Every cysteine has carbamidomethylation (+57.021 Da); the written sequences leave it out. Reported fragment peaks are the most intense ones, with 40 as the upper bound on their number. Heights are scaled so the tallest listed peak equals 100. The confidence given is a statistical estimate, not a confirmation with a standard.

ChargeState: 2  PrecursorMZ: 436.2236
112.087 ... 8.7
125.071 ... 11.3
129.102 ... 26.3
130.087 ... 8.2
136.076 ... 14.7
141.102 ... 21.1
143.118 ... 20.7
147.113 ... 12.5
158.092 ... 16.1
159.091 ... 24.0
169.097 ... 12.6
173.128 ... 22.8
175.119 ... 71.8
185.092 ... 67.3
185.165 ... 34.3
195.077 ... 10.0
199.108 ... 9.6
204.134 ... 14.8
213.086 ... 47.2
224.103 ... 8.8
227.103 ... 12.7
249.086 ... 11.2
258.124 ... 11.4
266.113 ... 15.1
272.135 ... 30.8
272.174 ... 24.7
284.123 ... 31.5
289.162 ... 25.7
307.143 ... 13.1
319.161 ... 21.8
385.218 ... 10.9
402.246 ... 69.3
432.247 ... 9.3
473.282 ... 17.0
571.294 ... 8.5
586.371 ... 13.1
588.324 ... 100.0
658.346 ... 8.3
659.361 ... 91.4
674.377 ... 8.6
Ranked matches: {"DPAWINR": 0.99}
Calculated monoisotopic mass: 870.4348 Da
Mass error: -2.5 ppm
Intensity explained: 68%
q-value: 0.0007
Protein's organism: Phaeodactylum tricornutum
Residues the ladder does not order: D1-P2
Annotated peaks:
  588.32 y4
  659.36 y5
  175.12 y1
  402.25 y3
  185.09 a2
  213.09 b2
  284.12 b3
  272.14 y2-17
  289.16 y2
  159.09 immonium W
  141.10 PA-28 internal
  158.09 y1-17
  266.11 b3-18
  169.10 PA internal
  258.12 AW internal
  385.22 y3-17
  195.08 b2-18
  112.09 immonium R-17
  571.29 y4-17

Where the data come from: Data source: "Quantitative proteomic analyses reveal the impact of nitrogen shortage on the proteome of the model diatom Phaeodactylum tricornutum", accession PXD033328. The material is from Phaeodactylum tricornutum. The protease used was trypsin. Fragment spectra were generated by HCD and measured on Q Exactive HF.